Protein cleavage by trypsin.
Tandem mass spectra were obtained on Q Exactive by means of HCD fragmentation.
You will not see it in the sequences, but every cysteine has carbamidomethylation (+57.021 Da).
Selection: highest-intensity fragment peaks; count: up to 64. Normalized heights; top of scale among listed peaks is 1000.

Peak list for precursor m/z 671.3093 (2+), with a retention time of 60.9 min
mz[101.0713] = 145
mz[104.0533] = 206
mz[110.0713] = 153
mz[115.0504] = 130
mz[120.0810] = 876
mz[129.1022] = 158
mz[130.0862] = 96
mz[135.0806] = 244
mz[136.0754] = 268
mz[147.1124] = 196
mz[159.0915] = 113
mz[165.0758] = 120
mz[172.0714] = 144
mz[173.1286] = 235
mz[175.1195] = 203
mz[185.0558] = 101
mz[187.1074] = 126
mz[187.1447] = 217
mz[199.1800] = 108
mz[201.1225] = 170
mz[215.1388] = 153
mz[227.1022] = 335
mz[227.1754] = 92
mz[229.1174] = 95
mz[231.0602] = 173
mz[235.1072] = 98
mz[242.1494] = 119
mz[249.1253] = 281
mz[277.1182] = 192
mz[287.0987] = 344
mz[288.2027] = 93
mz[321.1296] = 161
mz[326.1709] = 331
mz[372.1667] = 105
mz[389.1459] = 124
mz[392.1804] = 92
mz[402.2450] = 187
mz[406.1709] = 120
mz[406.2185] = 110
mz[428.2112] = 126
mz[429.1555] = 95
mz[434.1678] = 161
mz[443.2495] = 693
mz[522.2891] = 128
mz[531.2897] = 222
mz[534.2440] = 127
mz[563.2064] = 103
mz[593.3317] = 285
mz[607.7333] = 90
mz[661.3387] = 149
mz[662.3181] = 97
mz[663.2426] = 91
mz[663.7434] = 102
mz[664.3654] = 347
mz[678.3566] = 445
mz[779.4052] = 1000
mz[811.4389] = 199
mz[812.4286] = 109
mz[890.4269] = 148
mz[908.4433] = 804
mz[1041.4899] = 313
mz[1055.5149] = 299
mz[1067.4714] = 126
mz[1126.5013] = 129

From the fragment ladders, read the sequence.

The neutral mass of the precursor (m/z 671.3093, 2+) is 1340.604 Da.

y-ion ladder, read starting at the C-terminus, from H2O plus a proton (19.018):
y1 175.1195: +156.1017 = R
y2 288.2027: +113.0832 = L/I
y3 402.2450: +114.0423 = N
y4 531.2897: +129.0447 = E
y5 678.3566: +147.0669 = F
y6 779.4052: +101.0486 = T
y7 908.4433: +129.0381 = E
y8 1055.5149: +147.0716 = F
The last y ion falls 286.10 short of MH+, which corresponds to a stretch that the mass alone does not identify

b-ion ladder, read starting at the N-terminus, from a single proton (1.007):
b(n) 115.0504: +114.0431 = possibly N, or G + G
b(n) 172.0714: +57.0210 = G
b(n) 287.0987: +115.0273 = D
b(n) 434.1678: +147.0691 = F
b(n) 563.2064: +129.0386 = E

Putting the steps together: <114.0431>GDFETFENLR. This is not a full sequence. L = Leu or Ile.

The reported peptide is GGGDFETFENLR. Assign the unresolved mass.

114.0431: GG, 114.043 by calculation
The whole peptide comes to 1340.600 Da, against 1340.604 measured.

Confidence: near certain, 99%
Peak identities: [(175.1195, "y1"), (288.2027, "y2"), (402.2450, "y3"), (531.2897, "y4"), (678.3566, "y5"), (779.4052, "y6"), (908.4433, "y7"), (1055.5149, "y8"), (115.0504, "b2"), (172.0714, "b3"), (287.0987, "b4"), (434.1678, "b5"), (563.2064, "b6"), (890.4269, "y7-H2O"), (406.1709, "a5"), (120.0810, "imm F")]